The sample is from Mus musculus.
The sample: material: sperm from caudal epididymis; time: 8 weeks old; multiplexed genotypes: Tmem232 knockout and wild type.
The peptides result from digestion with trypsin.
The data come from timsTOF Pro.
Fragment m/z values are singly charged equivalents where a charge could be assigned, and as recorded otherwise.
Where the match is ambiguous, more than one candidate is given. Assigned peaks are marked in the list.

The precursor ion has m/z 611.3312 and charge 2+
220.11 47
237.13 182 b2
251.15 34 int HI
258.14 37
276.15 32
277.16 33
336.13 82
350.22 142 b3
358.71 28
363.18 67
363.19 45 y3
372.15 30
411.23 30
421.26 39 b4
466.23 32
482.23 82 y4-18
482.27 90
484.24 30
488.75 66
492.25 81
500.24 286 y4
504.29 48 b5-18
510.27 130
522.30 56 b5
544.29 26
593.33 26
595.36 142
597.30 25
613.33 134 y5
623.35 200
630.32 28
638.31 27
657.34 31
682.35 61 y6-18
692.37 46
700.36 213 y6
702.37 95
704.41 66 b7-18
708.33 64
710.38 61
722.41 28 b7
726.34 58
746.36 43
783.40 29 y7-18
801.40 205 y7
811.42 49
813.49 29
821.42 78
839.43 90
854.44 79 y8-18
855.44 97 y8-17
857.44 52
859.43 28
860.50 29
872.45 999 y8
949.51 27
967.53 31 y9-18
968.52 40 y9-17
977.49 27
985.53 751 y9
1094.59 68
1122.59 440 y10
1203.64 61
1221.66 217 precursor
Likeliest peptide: VHIATSLHSEK
Confidence in the match: very strong, 99%
Competing matches: n/a
Molecular formula: C53H88N16O17; Explained intensity: 66%; Cleavages seen: 8 of 10; Species: Mus musculus; Precursor neutral mass: 1220.648 Da